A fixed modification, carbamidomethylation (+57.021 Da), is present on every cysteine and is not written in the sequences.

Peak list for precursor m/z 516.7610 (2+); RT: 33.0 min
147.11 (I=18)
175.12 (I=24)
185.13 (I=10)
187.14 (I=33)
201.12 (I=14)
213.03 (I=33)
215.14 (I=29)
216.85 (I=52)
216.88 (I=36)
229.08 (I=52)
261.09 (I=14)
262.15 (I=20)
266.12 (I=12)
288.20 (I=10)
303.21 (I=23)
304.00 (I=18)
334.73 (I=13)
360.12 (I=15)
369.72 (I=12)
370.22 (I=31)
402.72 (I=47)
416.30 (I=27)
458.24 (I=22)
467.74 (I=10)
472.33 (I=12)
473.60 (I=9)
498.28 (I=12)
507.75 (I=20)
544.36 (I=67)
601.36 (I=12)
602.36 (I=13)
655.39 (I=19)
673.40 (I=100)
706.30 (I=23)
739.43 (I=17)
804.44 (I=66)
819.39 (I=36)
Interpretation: (+42.01)-GEMEQLRK (99%)
Modifications: acetylation on the N-terminus; Molecular formula: C42H73N13O15S; Intensity explained: 50%; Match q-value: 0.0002; Protein match: Guanine nucleotide binding protein (G protein), beta polypeptide 3, like (gnb3a, Q6DH55); Species: Danio rerio; Measured neutral mass: 1031.507 Da; Order not shown by the fragments: G1-E2
Labelled peaks:
y1 147.11
b2 229.08
internal EM 261.09
y2 303.21
b3 360.12
y6++ 402.72
y3 416.30
y7-H2O++ 458.24
precursor-H2O++ 507.75
y4 544.36
y5-H2O 655.39
y5 673.40
y6 804.44

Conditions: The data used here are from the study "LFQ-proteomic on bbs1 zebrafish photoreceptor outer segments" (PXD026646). Organism of origin: Danio rerio. Conditions of this sample: material: photoreceptor outer segments (retina); genotype: bbs1 knockout; time: adult, 5 months; extract: sucrose gradient enriched outer segments. The protease used was trypsin. Peptides were fragmented with HCD and the spectra were recorded on Q Exactive HF.